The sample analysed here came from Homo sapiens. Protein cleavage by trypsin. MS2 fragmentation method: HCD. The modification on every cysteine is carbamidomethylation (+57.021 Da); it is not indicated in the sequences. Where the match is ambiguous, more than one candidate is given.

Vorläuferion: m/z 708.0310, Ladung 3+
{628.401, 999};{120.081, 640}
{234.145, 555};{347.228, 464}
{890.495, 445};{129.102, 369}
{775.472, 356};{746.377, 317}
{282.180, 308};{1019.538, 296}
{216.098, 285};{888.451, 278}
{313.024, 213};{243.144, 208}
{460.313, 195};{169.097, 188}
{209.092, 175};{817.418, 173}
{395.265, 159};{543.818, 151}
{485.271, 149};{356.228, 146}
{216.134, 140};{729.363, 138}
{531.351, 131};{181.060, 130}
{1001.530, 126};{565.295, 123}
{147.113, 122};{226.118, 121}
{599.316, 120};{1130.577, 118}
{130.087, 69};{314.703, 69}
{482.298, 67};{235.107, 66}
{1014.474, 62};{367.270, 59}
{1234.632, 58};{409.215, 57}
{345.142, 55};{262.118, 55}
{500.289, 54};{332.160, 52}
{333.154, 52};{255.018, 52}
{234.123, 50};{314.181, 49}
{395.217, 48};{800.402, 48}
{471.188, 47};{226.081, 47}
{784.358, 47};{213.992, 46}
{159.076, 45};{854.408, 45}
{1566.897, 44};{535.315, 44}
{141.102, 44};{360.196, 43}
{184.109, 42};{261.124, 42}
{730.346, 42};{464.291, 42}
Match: NKIENFAASQEDFPALLSK 0.99
Modifications: none; Monoisotopic mass: 2121.0742 Da; Error: -1.4 ppm; Matched intensity: 82%; Bonds covered: 16 of 18; Source protein: FHF complex subunit HOOK-interacting protein 1B (FHIP1B, Q8N612); Neutral mass: 2121.071 Da; Residues whose order the peaks leave open: N1-K2, S9-Q10
Fragment annotation: 120.081 (imm(F)); 129.102 (y1-18); 130.087 (y1-17); 141.102 (internal-PA-28); 147.113 (y1); 159.076 (internal-AS); 169.097 (internal-PA); 216.098 (internal-SQ); 216.134 (y2-18); 226.118 (b2-17); 234.123 (internal-NF-28); 234.145 (y2); 243.144 (b2); 262.118 (internal-NF); 282.180 (internal-PAL); 314.703 (y6^2); 333.154 (internal-NFA); 345.142 (internal-SQE); 347.228 (y3); 356.228 (b3); 395.265 (internal-PALL); 409.215 (b7^2); 460.313 (y4); 482.298 (internal-PALLS); 485.271 (b4); 531.351 (y5); 565.295 (y10-18^2); 599.316 (b5); 628.401 (y6); 746.377 (b6); 775.472 (y7); 817.418 (b7); 888.451 (b8); 890.495 (y8); 1001.530 (y9-18); 1019.538 (y9); 1130.577 (y10-17); 1234.632 (y11)